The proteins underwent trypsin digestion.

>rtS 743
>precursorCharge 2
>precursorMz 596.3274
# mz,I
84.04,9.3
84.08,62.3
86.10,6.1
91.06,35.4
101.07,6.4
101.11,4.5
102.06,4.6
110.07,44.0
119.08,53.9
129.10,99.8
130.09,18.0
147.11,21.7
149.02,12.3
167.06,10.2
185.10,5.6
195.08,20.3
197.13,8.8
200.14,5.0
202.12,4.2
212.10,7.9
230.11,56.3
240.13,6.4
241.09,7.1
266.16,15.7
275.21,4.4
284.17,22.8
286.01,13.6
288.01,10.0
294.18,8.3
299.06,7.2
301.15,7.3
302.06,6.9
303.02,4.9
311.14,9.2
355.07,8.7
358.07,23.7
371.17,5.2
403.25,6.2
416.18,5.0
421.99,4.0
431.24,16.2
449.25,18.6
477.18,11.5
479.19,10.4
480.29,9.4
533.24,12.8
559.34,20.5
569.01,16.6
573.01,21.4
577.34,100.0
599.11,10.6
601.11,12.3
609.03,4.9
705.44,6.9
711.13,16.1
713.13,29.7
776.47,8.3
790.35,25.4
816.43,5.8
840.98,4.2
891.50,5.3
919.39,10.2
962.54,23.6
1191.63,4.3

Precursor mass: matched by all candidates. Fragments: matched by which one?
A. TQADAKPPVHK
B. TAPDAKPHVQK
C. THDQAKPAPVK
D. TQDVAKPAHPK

TQADAKPPVHK, choice A.

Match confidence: 0.99
Matched peaks:
- imm Q-NH3, 84.04
- imm K-NH3, 84.08
- imm Q, 101.07
- imm K, 101.11
- imm H, 110.07
- y1-H2O, 129.10
- y1-NH3, 130.09
- y1, 147.11
- a2, 202.12
- b2-H2O, 212.10
- b2, 230.11
- y2-H2O, 266.16
- y2, 284.17
- internal PPV, 294.18
- b3, 301.15
- b4, 416.18
- internal PPVH, 431.24
- y4, 480.29
- y5, 577.34
- y6, 705.44
- y7, 776.47
- y8, 891.50
- y9, 962.54